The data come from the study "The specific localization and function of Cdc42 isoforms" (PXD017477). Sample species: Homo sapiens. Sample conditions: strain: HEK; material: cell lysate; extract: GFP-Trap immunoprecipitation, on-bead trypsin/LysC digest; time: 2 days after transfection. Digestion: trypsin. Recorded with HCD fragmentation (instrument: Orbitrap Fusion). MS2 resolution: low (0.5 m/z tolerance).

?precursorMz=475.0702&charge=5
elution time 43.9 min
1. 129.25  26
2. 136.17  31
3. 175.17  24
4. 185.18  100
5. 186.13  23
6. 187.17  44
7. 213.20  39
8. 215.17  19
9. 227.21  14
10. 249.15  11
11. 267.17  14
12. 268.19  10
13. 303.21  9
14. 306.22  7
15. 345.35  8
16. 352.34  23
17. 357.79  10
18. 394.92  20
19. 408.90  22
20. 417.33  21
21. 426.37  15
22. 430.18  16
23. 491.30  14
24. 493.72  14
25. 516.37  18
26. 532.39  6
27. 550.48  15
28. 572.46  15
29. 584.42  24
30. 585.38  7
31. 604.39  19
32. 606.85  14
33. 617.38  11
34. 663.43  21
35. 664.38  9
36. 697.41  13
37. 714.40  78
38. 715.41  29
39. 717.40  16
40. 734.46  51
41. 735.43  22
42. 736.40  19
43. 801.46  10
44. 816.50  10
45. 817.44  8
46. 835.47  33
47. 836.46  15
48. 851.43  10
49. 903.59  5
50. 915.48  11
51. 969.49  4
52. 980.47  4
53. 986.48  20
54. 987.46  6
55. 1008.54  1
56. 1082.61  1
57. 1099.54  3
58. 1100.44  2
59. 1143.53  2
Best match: VIGKPAHLIVSLYEHPSINQR
Reliability: confident
Modified residues: none
Monoisotopic mass: 2370.3172 Da
Mass error: -1.1 ppm
Backbone bonds with an ion: 12 of 20
From protein: Kinetochore-associated protein 1 (KNTC1, P50748)
Position in protein: 1765-1785
Organism: Homo sapiens
Precursor neutral mass: 2370.315 Da
Residues whose order the peaks leave open: V1-I2, G3-A6, I9-L12, S17-I18
Fragment assignments:
* 136.17 = imm Y
* 175.17 = y1
* 185.18 = a2
* 213.20 = b2
* 303.21 = y2
* 352.34 = b7(2+)
* 357.79 = y6(2+)
* 408.90 = b8(2+)
* 417.33 = y3
* 426.37 = y7(2+)
* 572.46 = y9(2+)
* 617.38 = y5
* 697.41 = y6-17
* 714.40 = y6
* 715.41 = y6+i
* 816.50 = b8
* 851.43 = y7
* 903.59 = y15(2+)
* 980.47 = y8
* 1099.54 = b20(2+)
* 1143.53 = y9